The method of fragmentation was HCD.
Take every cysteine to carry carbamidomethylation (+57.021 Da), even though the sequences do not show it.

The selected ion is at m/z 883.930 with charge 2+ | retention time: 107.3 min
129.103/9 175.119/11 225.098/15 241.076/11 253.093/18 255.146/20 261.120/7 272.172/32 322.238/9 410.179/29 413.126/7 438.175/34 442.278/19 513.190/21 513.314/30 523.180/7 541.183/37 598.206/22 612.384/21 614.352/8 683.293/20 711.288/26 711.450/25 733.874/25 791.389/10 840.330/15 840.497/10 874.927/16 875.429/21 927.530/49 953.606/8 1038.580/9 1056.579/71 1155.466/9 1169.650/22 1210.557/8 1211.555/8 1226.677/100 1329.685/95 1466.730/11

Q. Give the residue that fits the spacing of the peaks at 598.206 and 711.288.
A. Observed difference: 113.082. Matching residue: leucine or isoleucine (L/I). Residue mass: 113.084.

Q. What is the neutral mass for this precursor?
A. Applying (m/z − 1.00728) × 2 yields 1765.845 Da.

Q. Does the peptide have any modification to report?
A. No, none.

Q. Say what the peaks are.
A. 175.119 [y1] | 272.172 [y2] | 442.278 [y4] | 513.314 [y5] | 612.384 [y6] | 711.450 [y7] | 840.497 [y8] | 927.530 [y9] | 1056.579 [y10] | 1169.650 [y11] | 1226.677 [y12] | 541.183 [b4] | 598.206 [b5] | 711.288 [b6] | 840.330 [b7] | 1155.466 [b10] | 255.146 [y2-NH3] | 683.293 [b13-NH3++] | 513.190 [a4] | 874.927 [precursor-H2O++] | 225.098 [internal-DH-CO] | 253.093 [internal-DH] | 413.126 [internal-DHC] | 875.429 [precursor-H2O++ isotope]

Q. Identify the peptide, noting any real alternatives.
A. QDHCGIESEVVAGIPR (98%)

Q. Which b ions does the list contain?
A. b4, b5, b6, b7 and b10.

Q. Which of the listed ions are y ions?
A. y1, y2, y4, y5, y6, y7, y8, y9, y10, y11 and y12.

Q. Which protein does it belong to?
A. Cathepsin B (CTSB, P07858), residues 316 to 331.